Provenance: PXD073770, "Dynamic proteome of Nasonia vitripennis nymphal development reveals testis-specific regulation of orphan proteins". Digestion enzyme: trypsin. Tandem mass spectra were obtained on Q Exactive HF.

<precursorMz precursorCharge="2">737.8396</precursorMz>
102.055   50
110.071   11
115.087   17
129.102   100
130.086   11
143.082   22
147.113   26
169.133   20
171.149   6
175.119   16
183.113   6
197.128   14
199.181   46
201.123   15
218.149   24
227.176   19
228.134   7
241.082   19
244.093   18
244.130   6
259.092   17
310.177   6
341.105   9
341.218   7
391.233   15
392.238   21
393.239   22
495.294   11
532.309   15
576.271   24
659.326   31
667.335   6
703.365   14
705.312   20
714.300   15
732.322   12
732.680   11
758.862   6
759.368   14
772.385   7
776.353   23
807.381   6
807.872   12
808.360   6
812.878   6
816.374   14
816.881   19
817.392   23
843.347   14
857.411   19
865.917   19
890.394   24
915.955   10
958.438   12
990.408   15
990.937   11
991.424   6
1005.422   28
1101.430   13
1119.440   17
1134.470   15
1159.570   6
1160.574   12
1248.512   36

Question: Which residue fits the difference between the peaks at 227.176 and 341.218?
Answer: The residue mass of asparagine (N) is 114.043, which matches the gap of 114.042.

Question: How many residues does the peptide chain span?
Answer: Residue count: 13.

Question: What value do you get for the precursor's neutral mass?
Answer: Evaluating 2 × (m/z − 1.00728) gives 1473.665 Da.

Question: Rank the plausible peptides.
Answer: LLNEDNAEANSER (99%)

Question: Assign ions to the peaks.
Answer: 102.055 = Imm-E | 175.119 = y1 | 199.181 = a2 | 227.176 = b2 | 341.218 = b3 | 576.271 = y5 | 705.312 = y6 | 776.353 = y7 | 890.394 = y8 | 1005.422 = y9 | 1134.470 = y10 | 1248.512 = y11

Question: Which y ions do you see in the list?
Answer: y1, y5, y6, y7, y8, y9, y10 and y11.

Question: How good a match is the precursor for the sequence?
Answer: The m/z calculates to 737.8421, so the error is -3.3 ppm.

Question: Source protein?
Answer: E3 ubiquitin-protein ligase TRIP12 (A0A7M7QLQ5), residues 2949 to 2961 (shared; other genes: 7).

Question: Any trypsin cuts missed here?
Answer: It has none.